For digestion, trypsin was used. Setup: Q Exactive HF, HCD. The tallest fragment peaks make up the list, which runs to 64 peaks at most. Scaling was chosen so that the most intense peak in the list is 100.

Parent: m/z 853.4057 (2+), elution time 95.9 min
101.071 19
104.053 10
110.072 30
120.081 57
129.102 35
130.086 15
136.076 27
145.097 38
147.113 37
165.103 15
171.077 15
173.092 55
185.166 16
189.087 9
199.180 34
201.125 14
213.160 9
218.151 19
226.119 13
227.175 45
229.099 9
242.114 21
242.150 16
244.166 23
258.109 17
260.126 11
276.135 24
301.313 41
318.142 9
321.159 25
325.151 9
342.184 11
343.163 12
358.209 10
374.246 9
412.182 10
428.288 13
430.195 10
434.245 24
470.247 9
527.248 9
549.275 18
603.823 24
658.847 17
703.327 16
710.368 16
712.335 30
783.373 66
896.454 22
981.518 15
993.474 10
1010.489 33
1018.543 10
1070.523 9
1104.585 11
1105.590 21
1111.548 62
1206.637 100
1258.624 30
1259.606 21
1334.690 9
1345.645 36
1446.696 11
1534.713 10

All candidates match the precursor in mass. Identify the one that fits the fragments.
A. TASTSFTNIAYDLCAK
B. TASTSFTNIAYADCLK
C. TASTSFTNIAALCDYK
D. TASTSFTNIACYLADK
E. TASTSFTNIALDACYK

Which one? A, TASTSFTNIAYDLCAK.

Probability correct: 99%
What each peak is:
120.081  immonium F
129.102  y1-18
130.086  y1-17
136.076  immonium Y
145.097  a2
147.113  y1
171.077  int(ST-18)
173.092  b2
189.087  int(ST)
201.125  y2-17
218.151  y2
242.114  b3-18
260.126  b3
321.159  y3
343.163  b4-18
430.195  b5-18
434.245  y4
549.275  y5
712.335  y6
783.373  y7
896.454  y8
993.474  y9-17
1010.489  y9
1111.548  y10
1258.624  y11
1345.645  y12
1446.696  y13